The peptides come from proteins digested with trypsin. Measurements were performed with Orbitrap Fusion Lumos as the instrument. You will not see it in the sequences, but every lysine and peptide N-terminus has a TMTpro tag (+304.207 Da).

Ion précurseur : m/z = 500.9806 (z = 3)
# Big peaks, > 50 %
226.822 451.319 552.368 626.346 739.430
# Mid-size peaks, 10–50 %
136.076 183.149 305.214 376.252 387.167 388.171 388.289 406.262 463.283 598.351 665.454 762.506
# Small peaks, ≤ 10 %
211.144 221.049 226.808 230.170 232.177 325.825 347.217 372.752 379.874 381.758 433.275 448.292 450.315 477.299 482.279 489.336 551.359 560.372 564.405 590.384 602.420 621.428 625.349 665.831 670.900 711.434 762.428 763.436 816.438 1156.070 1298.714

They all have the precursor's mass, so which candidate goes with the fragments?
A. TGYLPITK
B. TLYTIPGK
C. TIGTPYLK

TGYLPITK, option A. b and y ions with a match: 9 for A, 2 for B and 4 for C.

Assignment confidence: confident, 99%
Annotated peaks: 136.076 immonium Y, 183.149 int. LP-CO, 211.144 int. LP, 305.214 whole tag, 372.752 y4-H2O++, 381.758 y4++, 406.262 b1, 451.319 y1, 463.283 b2, 552.368 y2, 598.351 a3, 626.346 b3, 665.454 y3, 711.434 a4, 739.430 b4, 762.506 y4